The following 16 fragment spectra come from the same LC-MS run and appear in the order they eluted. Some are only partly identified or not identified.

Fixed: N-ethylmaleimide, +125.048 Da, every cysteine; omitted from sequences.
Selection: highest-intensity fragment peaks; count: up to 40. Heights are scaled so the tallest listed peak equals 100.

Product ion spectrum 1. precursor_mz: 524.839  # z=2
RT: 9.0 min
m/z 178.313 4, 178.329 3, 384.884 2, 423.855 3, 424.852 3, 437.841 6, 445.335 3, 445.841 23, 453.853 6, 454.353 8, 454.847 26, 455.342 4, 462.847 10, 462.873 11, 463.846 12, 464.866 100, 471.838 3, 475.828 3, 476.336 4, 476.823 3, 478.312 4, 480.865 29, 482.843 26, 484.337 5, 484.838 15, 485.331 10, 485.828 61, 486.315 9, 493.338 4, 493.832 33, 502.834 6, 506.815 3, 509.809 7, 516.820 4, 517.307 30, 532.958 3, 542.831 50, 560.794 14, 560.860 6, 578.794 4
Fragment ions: none
Peptide call: none found

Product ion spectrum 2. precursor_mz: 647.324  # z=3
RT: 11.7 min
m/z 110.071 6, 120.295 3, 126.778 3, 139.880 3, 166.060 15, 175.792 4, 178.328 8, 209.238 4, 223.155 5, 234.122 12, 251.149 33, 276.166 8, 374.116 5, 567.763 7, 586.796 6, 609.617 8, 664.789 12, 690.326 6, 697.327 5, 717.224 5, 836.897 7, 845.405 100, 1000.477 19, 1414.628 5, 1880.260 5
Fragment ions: none
Peptide call: not identified

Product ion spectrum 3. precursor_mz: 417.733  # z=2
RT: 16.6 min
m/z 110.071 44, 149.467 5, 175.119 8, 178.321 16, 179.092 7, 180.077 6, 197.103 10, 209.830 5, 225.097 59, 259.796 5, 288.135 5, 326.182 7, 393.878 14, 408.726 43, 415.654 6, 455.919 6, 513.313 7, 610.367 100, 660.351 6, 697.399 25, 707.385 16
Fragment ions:
175.119,y1 +R
513.313,y5
610.367,y6 +P
697.399,y7 +S
225.097,b2 +HS
660.351,b7
326.182,y3-17
197.103,a2
408.726,precursor-18^2+
110.071,Imm-H
Peptide call: HSPGIPAR [80%]

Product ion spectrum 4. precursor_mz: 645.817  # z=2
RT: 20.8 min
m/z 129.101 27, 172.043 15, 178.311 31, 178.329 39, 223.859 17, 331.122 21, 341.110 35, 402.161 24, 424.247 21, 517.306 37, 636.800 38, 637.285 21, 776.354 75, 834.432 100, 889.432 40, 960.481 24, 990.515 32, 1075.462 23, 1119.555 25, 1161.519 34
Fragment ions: none
Peptide call: none found

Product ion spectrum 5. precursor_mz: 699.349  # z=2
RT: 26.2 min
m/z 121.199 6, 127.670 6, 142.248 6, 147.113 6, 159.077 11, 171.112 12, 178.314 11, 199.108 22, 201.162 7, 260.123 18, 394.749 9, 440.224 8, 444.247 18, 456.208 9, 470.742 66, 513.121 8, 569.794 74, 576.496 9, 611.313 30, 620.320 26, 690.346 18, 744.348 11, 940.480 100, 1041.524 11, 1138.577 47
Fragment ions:
147.113,y1 +K
444.247,y4 +PEA
744.348,y7 +DGQ
940.480,y9 +PV
470.742,y9^2+
1041.524,y10 +T
1138.577,y11 +P
569.794,y11^2+
620.320,y12^2+ +T
159.077,b2 +SA
260.123,b3 +T
611.313,y6-18
690.346,precursor-18^2+
171.112,internal TP-28
199.108,internal TP
Peptide call: SATPTPVDGQPEAK [98%]
Mods: none; Intensity explained: 85%; Backbone bonds with an ion: 7 of 13; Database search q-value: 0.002

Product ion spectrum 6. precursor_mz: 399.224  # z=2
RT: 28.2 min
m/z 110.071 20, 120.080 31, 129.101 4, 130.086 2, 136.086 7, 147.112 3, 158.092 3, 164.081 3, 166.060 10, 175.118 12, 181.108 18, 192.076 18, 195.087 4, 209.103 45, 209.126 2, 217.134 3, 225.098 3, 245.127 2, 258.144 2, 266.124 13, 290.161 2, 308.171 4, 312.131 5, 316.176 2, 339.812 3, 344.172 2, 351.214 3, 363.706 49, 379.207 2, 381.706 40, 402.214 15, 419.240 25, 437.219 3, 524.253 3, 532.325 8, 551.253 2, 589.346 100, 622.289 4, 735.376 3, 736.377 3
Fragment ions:
175.118,y1 +R
419.240,y3 +PF
532.325,y4 +I
589.346,y5 +G
363.706,y6^2+ +H
209.103,b2 +AH
266.124,b3 +G
379.207,b4 +I
158.092,y1-17
402.214,y3-17
181.108,a2
351.214,a4
195.087,internal HG
217.134,internal PF-28
245.127,internal PF
308.171,internal HGI
110.071,Imm-H
120.080,Imm-F
Peptide call: AHGIPFR [85%]
Mods: none; Intensity explained: 74%; Backbone bonds with an ion: 5 of 6; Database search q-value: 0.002

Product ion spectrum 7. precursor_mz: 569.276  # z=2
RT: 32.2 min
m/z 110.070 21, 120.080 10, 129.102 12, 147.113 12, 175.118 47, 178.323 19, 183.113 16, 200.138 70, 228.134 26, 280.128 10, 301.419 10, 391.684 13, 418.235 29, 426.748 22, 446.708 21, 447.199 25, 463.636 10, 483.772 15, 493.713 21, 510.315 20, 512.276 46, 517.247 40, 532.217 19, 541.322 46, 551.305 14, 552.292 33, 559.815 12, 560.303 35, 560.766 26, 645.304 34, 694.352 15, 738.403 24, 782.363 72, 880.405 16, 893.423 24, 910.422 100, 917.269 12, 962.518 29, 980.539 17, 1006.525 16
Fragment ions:
175.118,y1 +R
532.217,y3 +CE
645.304,y4 +L
782.363,y5 +H
391.684,y5^2+
910.422,y6 +Q
228.134,b2 +NI
446.708,y6-18^2+
447.199,y6-17^2+
200.138,a2
560.766,precursor-17^2+
110.070,Imm-H
Peptide call: NIQHLCER [85%]
Mods: only the fixed ones; Intensity explained: 45%; Backbone bonds with an ion: 5 of 7; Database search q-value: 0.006

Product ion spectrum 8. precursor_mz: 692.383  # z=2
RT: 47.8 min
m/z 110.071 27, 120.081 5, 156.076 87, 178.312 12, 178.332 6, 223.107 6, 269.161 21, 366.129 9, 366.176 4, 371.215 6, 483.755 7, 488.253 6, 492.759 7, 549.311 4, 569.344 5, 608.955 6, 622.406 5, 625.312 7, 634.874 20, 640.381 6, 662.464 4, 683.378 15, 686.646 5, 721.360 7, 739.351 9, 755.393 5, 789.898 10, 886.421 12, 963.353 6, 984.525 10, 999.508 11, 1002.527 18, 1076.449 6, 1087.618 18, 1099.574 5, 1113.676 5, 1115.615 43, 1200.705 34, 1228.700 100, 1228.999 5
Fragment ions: none
Peptide call: no confident match

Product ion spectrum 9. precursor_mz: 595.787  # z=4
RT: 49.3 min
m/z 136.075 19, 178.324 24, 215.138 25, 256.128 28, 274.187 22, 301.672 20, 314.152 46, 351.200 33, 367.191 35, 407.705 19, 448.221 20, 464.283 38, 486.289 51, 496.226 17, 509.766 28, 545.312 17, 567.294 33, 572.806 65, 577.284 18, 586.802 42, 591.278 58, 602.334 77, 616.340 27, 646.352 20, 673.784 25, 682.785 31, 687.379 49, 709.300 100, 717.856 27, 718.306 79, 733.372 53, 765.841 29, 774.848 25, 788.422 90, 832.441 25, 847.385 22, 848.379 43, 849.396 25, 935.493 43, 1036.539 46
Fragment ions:
545.312,y5
602.334,y6 +G
301.672,y6^2+
733.372,y7 +M
367.191,y7^2+
832.441,y8 +V
682.785,b10^2+
718.306,b11^2+ +A
774.848,b12^2+ +I
673.784,b10-18^2+
709.300,b11-18^2+
765.841,b12-18^2+
215.138,a2
591.278,precursor-18^4+
448.221,internal QTFA
Peptide call: ELCEHHNQTFAIVMGGANRK [90%]
Mods: only the fixed ones; Intensity explained: 42%; Backbone bonds with an ion: 6 of 19; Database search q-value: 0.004
Probable second peptide in the scan: GPTFTADAVVGR [z=2] - b3 256.128, y6 616.340, y7 687.379, y8 788.422, y9 935.493, y10 1036.539

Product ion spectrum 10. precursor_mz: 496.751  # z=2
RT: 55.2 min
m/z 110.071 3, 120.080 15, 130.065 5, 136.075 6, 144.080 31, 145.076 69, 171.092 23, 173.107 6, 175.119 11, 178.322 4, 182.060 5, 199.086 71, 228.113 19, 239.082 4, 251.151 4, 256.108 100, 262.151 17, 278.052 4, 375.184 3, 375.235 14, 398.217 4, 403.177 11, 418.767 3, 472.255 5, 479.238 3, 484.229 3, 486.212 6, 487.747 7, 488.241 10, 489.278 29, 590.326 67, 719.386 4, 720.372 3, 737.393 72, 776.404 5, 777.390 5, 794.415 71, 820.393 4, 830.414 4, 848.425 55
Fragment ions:
175.119,y1 +R
262.151,y2 +S
375.235,y3 +I
489.278,y4 +N
472.255,y4-17
486.212,b4-18
487.747,precursor-18^2+
488.241,precursor-17^2+
Peptide call: [+42.0106]-MSRSNISR [70%]

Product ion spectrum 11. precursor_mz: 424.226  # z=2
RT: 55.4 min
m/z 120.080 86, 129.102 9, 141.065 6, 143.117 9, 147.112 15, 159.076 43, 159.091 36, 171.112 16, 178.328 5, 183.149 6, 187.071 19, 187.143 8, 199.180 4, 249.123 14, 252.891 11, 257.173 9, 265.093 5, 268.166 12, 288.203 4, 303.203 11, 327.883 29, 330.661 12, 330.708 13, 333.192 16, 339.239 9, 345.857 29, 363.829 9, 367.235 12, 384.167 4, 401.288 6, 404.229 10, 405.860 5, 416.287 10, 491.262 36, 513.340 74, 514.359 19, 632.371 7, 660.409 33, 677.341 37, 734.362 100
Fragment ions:
147.112,y1 +K
333.192,y2 +W
404.229,y3 +A
491.262,y4 +S
677.341,y5 +W
734.362,y6 +G
171.112,b2 +LG
129.102,y1-18
330.661,y5-17^2+
143.117,a2
159.091,Imm-W
Peptide call: LGWSAWK [95%]
Mods: none; Intensity explained: 37%; Backbone bonds with an ion: 6 of 6; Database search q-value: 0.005
Probable second peptide in the scan: DAFPLGVK [z=2] - b2 187.071, y3 303.203, y4 416.287, y5 513.340, y6 660.409

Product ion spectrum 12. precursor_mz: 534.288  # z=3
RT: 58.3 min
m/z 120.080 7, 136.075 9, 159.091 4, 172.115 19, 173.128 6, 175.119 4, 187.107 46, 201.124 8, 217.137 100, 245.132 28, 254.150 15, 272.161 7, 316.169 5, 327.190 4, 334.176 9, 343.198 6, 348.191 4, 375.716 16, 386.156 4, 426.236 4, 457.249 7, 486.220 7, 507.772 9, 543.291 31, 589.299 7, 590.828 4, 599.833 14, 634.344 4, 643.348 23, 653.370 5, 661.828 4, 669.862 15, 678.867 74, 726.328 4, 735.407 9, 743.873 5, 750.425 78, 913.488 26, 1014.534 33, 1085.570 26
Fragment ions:
175.119,y1 +R
653.370,y5
327.190,y5^2+
750.425,y6 +P
375.716,y6^2+
913.488,y7 +Y
457.249,y7^2+
1014.534,y8 +T
507.772,y8^2+
1085.570,y9 +A
543.291,y9^2+
599.833,y10^2+ +I
643.348,y11^2+ +S
678.867,y12^2+ +A
735.407,y13^2+ +I
245.132,b2 +MI
316.169,b3 +A
590.828,y10-18^2+
634.344,y11-18^2+
669.862,y12-18^2+
217.137,a2
173.128,internal SI-28
201.124,internal SI
254.150,internal IAS-18
272.161,internal IAS
343.198,internal ASIA
136.075,Imm-Y
Peptide call: MIASIATYPHEVLR [99%]
Mods: none; Intensity explained: 82%; Backbone bonds with an ion: 10 of 13; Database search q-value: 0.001

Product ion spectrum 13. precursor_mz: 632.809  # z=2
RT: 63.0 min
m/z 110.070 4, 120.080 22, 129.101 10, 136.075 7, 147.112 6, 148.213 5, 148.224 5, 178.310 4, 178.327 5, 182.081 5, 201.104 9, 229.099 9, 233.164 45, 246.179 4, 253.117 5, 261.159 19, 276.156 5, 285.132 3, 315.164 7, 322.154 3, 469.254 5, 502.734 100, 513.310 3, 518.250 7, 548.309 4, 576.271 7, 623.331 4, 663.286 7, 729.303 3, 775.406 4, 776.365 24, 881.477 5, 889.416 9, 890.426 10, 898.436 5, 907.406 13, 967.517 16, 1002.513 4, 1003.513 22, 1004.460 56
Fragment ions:
147.112,y1 +K
276.156,y2 +E
663.286,y5 +EEE
776.365,y6 +I
907.406,y7 +M
1004.460,y8 +P
502.734,y8^2+
576.271,y9^2+ +F
261.159,b2 +LF
129.101,y1-18
233.164,a2
201.104,internal PM-28
229.099,internal PM
120.080,Imm-F
Peptide call: LFPMIEEEEK [99%]
Mods: none; Intensity explained: 67%; Backbone bonds with an ion: 7 of 9; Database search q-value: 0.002

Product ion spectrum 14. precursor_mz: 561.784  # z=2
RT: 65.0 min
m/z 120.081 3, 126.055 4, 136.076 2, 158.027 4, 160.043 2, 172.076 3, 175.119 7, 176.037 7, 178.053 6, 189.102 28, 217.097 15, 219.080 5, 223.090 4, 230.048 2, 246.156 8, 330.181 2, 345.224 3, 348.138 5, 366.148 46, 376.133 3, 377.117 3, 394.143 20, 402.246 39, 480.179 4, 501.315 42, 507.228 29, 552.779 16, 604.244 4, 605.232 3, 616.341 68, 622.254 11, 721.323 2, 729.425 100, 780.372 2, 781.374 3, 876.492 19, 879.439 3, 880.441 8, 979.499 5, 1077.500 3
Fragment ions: none
Peptide call: unknown

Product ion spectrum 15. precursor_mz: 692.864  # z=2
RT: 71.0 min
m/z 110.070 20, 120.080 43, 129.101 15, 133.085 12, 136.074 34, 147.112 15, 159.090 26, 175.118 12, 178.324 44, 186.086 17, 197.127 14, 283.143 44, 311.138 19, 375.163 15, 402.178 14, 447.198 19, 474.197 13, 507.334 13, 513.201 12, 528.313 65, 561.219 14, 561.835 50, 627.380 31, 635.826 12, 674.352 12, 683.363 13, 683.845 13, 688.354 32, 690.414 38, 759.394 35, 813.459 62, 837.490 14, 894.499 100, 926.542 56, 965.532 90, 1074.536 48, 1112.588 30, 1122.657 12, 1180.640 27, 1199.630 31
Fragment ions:
175.118,y1 +R
690.414,y6
837.490,y7 +F
894.499,y8 +G
965.532,y9 +A
1112.588,y10 +F
1199.630,y11 +S
186.086,b2 +AN
402.178,b4-18
474.197,b5-17
683.845,precursor-18^2+
120.080,Imm-F
Peptide call: ANSFAGFSTTLIR [99%]
Mods: none; Intensity explained: 35%; Backbone bonds with an ion: 7 of 12; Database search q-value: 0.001

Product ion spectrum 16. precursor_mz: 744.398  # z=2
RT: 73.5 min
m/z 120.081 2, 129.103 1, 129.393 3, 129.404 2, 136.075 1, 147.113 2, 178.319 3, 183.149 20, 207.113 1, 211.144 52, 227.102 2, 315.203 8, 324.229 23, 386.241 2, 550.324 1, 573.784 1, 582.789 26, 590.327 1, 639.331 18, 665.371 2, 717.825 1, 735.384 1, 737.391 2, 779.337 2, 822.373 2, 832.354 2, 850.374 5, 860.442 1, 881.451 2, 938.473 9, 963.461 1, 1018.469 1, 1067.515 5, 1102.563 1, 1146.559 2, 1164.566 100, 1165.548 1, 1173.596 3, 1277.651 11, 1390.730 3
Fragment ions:
147.113,y1 +K
315.203,y3 +PA
386.241,y4 +A
590.327,y6 +GF
737.391,y7 +F
881.451,y9 +GS
938.473,y10 +G
1067.515,y11 +E
1164.566,y12 +P
582.789,y12^2+
1277.651,y13 +L
639.331,y13^2+
1390.730,y14 +L
211.144,b2 +PL
324.229,b3 +L
550.324,b5 +PE
1102.563,b11
1173.596,b12 +A
129.103,y1-18
1146.559,y12-18
573.784,y12-18^2+
183.149,a2
227.102,internal PE
120.081,Imm-F
Peptide call: PLLPEGGSFGFAPAK [90%]
Mods: none; Intensity explained: 91%; Backbone bonds with an ion: 11 of 14

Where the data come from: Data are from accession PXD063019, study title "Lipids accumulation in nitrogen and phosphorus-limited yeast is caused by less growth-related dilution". The study covers Yarrowia lipolytica and Rhodotorula toruloides. Conditions of this sample: strain: IFO0880; material: cells; method: label-free data-dependent acquisition, Orbitrap Fusion Lumos. The proteins underwent trypsin digestion. Fragmentation used: HCD.